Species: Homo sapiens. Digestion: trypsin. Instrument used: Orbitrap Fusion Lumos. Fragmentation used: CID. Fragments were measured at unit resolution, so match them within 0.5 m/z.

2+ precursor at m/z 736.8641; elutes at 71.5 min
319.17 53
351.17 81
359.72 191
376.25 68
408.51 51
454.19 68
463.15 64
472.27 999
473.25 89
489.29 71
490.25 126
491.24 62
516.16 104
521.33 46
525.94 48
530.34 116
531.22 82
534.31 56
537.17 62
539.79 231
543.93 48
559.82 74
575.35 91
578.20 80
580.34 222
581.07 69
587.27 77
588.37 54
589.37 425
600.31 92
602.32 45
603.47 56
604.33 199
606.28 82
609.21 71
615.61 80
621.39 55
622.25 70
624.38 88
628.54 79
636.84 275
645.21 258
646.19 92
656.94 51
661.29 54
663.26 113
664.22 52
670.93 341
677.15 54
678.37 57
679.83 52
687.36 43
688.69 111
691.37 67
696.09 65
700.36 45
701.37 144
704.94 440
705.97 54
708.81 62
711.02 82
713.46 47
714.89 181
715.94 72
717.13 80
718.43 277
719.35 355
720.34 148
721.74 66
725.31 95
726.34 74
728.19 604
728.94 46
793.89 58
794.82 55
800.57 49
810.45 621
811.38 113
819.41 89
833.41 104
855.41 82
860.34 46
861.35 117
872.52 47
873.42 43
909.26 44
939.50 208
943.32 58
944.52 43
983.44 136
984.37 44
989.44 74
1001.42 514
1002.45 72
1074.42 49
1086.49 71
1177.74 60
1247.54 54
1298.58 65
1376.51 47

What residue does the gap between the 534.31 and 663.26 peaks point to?
Subtraction gives 128.95, which matches the residue mass of glutamate (E) (129.04).

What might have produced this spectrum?
EAWM(+15.99)EPLQPTVR [confident, 99%]

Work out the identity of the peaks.
454.19 y4-18, 472.27 y4, 473.25 y4 isotope, 516.16 b4-18, 534.31 b4, 600.31 y5, 636.84 y10(2+), 645.21 b5-18, 646.19 b5-18 isotope, 663.26 b5, 664.22 b5 isotope, 713.46 y6, 728.19 precursor-18(2+), 810.45 y7, 811.38 y7 isotope, 855.41 b7-18, 939.50 y8, 983.44 b8-18, 1001.42 b8, 1002.45 b8 isotope, 1086.49 y9, 1298.58 b11